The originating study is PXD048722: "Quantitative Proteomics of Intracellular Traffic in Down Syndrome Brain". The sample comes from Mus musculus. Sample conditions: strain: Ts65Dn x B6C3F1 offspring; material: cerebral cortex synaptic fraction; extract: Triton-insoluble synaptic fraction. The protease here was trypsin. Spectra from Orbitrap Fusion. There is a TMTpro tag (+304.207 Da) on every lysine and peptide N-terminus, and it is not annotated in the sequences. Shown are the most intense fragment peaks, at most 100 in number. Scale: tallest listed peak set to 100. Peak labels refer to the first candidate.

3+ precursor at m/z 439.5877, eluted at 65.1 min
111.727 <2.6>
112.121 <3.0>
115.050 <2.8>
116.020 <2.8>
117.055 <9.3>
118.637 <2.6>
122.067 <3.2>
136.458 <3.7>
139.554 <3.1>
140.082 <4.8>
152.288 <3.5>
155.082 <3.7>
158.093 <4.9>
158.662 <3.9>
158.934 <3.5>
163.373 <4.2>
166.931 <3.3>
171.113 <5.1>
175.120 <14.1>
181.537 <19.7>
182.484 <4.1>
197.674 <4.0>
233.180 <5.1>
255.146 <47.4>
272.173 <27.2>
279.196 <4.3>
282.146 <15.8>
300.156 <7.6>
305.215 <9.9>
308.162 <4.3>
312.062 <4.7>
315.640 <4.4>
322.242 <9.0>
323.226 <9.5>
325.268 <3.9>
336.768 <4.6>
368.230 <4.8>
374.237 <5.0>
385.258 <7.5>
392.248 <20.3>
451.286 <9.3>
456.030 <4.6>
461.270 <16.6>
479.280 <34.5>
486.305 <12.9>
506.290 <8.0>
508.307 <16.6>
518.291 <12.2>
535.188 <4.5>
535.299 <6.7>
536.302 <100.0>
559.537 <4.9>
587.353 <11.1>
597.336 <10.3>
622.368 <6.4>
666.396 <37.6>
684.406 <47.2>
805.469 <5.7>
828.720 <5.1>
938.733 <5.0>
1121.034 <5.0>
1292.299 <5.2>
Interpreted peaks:
175.120: y1
272.173: y2
385.258: y3
486.305: y4
587.353: y5
684.406: y6
392.248: b1
479.280: b2
536.302: b3
158.093: y1-NH3
255.146: y2-NH3
368.230: y3-NH3
666.396: y6-H2O
461.270: b2-H2O
518.291: b3-H2O
451.286: a2
508.307: a3
155.082: internal GP
282.146: internal PTT-H2O
300.156: internal PTT
305.215: tag ion
First choice: SSGPPTTIPR
Conf.: firm, 99%
Other candidates: none
Mods: only the fixed ones; Monoisotopic mass: 1315.7421 Da; Error: -0.6 ppm; Share of listed intensity explained: 68%; Backbone bonds with an ion: 9 of 9; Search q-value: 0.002; Precursor neutral mass: 1315.741 Da